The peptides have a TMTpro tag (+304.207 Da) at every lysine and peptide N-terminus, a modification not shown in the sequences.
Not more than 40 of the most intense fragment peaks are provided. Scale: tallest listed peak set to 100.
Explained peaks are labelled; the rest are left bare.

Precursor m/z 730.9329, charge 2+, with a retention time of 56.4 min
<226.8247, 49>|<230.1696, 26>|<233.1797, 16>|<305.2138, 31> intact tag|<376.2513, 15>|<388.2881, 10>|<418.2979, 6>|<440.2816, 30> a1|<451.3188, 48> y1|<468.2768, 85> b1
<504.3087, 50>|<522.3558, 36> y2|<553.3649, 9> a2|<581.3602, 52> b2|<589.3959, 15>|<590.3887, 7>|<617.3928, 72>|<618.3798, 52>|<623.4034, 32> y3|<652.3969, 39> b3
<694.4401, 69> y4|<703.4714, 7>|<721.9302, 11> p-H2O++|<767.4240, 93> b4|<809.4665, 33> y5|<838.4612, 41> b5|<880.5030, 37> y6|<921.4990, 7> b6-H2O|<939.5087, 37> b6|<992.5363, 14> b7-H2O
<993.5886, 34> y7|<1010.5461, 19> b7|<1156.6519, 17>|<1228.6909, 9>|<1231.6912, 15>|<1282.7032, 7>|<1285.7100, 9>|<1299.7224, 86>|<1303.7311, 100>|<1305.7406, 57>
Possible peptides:
1) YLADATAK (99%)
Modified residues: only the fixed ones
Chemical formula: C54[13C]14H111N11[15N]4O19
Calculated monoisotopic mass: 1459.8532 Da
Precursor mass error: -1.3 ppm
Explained intensity: 55%
Bonds covered: 7 of 7
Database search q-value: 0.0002
Species: Bdellovibrio bacteriovorus
Order taken from the database: none

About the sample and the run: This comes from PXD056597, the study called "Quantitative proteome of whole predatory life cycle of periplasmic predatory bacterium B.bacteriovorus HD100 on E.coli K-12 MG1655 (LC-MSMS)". The sample comes from Bdellovibrio bacteriovorus HD100. Conditions of this sample: strain: HD100 and K-12 MG1655; material: cell pellet; genotype: wild type; medium: Ca/HEPES buffer. Proteolytic enzyme: trypsin. MS used: Orbitrap Fusion Lumos.